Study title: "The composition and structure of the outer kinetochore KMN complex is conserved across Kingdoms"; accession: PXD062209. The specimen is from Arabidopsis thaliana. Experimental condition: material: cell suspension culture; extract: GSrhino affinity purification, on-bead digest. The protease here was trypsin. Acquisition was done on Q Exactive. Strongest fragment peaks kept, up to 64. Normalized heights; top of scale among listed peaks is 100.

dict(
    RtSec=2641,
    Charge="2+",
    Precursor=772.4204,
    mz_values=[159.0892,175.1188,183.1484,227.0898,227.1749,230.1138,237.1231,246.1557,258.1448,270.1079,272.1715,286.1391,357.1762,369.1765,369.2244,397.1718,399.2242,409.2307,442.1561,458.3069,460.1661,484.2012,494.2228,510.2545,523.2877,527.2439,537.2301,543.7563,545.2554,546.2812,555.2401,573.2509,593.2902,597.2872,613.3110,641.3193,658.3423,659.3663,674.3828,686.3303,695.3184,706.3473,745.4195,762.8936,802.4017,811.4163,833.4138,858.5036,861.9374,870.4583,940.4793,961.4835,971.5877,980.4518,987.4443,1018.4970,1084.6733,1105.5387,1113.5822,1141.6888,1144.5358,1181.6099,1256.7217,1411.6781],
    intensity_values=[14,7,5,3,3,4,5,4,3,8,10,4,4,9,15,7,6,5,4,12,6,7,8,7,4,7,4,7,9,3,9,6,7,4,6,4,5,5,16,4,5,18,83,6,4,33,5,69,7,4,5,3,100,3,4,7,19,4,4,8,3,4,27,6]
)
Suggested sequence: ASEN(deam)GILIATDLVAR [secure, 99%]
PTMs: deamidation on N4 | Monoisotopic mass: 1542.8253 Da | Cleavages seen: 10 of 14 | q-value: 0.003 | Order not shown by the fragments: A1-E3, T10-D11, L12-V13
What each peak is:
ion	m/z
y1	175.12
y2	246.16
y4	458.31
y6	674.38
y7	745.42
y8	858.50
y9	971.59
y10	1084.67
y11	1141.69
y12	1256.72
b5	460.17
b6	573.25
b7	686.33
b9	870.46
b3-H2O	270.11
b5-H2O	442.16
b6-H2O	555.24
b12-H2O	1181.61
a6	545.26
a7	658.34
internal-IL	227.17
internal-N(deam)GI	286.14
internal-N(deam)GIL	399.22